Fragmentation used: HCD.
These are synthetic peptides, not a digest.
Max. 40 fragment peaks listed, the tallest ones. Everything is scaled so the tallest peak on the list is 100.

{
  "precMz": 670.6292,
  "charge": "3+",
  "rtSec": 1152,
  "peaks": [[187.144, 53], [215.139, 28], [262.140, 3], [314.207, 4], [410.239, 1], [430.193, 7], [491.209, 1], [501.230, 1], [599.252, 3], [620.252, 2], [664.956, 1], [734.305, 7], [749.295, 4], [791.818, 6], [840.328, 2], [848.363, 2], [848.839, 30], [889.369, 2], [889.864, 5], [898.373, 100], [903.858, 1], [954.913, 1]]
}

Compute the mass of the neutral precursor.
2008.866 Da [(m/z − 1.00728) × 3].

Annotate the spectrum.
262.14 -> y(2) +DK, 491.21 -> y(4) +ND, 620.25 -> y(5) +E, 749.30 -> y(6) +E, 848.36 -> y(7) +V, 734.31 -> y(12)++, 791.82 -> y(13)++ +D, 848.84 -> y(14)++ +N, 898.37 -> y(15)++ +V, 599.25 -> y(15)+++, 954.91 -> y(16)++ +I, 215.14 -> b(2) +TI, 314.21 -> b(3) +V, 840.33 -> y(14)-NH3++, 889.37 -> y(15)-H2O++, 889.86 -> y(15)-NH3++, 410.24 -> b(4)-H2O, 187.14 -> a(2), 664.96 -> parent-NH3+++

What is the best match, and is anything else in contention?
TIVNDSRESC[+57.0215]VEENDDK, probability 0.99